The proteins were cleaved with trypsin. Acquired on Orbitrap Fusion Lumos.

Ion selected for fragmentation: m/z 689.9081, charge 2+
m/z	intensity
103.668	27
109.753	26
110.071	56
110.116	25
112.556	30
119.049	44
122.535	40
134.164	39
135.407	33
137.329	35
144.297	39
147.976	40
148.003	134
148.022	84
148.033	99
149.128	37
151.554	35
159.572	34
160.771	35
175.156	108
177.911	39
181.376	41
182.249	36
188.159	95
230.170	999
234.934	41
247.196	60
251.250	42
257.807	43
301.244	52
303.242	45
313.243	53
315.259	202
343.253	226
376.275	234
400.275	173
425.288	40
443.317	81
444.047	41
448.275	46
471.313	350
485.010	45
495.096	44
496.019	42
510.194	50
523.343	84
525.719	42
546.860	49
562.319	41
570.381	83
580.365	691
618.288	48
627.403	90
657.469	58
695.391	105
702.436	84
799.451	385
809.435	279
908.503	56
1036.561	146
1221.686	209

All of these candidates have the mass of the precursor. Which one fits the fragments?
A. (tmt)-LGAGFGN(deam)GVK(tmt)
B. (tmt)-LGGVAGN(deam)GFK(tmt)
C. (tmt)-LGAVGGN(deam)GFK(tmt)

Answer: C ((tmt)-LGAVGGN(deam)GFK(tmt)). b and y ions with a match: 6 for A, 9 for B and 13 for C.

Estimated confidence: high
Fragment ions: 376.275 y1+; 523.343 y2+; 580.365 y3+; 695.391 y4+; 809.435 y6+; 908.503 y7+; 1036.561 y9+; 343.253 b1+; 400.275 b2+; 471.313 b3+; 570.381 b4+; 627.403 b5+; 799.451 b7+; 315.259 a1+; 443.317 a3+; 230.170 tag ion